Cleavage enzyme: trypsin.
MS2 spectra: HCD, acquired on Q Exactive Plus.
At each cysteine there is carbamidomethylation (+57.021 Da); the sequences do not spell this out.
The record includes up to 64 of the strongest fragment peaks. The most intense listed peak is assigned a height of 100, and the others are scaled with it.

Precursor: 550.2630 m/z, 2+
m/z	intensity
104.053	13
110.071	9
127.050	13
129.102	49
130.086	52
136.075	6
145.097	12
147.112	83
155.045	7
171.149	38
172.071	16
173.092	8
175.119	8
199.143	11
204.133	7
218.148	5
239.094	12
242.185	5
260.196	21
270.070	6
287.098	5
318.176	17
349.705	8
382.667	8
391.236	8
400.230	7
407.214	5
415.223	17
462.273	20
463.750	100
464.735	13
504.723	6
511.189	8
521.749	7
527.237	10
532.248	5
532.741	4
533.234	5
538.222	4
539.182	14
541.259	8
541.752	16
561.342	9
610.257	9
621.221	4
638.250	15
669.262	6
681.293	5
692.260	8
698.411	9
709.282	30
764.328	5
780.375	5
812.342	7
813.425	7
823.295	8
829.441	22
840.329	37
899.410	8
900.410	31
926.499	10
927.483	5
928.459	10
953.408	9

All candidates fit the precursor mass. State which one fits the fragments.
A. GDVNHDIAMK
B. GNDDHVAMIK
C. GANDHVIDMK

GNDDHVAMIK (B).

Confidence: 0.99
Peak identities: 147.11 = y1; 260.20 = y2; 391.24 = y3; 462.27 = y4; 561.34 = y5; 349.71 = y6 2+; 813.43 = y7; 407.21 = y7 2+; 928.46 = y8; 464.74 = y8 2+; 521.75 = y9 2+; 172.07 = b2; 287.10 = b3; 539.18 = b5; 638.25 = b6; 709.28 = b7; 840.33 = b8; 953.41 = b9; 129.10 = y1-H2O; 130.09 = y1-NH3; 242.19 = y2-H2O; 155.05 = b2-NH3; 270.07 = b3-NH3; 621.22 = b6-NH3; 692.26 = b7-NH3; 823.30 = b8-NH3; 511.19 = a5; 610.26 = a6; 681.29 = a7; 541.26 = parent-H2O 2+; 541.75 = parent-NH3 2+; 104.05 = immonium M; 110.07 = immonium H